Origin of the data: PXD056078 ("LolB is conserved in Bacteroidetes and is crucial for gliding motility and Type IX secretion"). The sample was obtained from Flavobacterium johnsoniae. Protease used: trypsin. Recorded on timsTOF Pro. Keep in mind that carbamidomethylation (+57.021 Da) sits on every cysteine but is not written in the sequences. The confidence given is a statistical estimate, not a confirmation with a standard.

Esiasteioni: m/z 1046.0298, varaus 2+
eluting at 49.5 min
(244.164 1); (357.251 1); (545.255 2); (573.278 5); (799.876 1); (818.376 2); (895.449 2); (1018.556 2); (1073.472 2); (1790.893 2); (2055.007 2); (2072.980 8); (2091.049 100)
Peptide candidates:
  MGLN(+0.98)GVDNGTISFDNVVIPK: favoured, 65%
  MGLNGVDN(+0.98)GTISFDNVVIPK: outside chance, 15%
The peaks do not settle the modification site.
Peak assignments, taking the likeliest candidate:
244.164,y2
357.251,y3
573.278,b6
895.449,y17++
1018.556,y9
1073.472,b11
2091.049,precursor